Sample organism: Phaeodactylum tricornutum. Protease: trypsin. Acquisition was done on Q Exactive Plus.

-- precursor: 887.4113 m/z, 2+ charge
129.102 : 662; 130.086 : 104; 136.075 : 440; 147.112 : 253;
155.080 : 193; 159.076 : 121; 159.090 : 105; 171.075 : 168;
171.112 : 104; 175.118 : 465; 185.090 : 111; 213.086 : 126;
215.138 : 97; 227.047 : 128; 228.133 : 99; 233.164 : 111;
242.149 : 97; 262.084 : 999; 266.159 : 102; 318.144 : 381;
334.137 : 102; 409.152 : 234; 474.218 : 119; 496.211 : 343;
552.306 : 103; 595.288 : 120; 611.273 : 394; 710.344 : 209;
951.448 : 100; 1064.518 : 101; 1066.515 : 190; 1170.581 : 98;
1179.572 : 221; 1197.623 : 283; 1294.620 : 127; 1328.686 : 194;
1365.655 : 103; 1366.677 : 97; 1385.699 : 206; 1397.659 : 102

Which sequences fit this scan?
TC[Carbamidomethyl]FADINEIVHKDDP
Conf.: 99%

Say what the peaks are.
ion	m/z
y4	474.22
y5	611.27
y6	710.34
y9	1066.52
y11	1294.62
y12	1365.66
b2	262.08
b3	409.15
y2-H2O	213.09
int. FAD	334.14
int. HKDD	496.21

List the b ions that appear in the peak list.
b2 and b3.

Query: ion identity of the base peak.
What appears at m/z 262.084 is b2, namely the first 2 residues (TC), charge 1+.

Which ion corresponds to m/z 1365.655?
For m/z 1365.655, the assignment is y12: the last 12 residues (ADINEIVHKDDP), charge 1+.

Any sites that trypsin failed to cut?
Yes; the enzyme missed 1, after K12.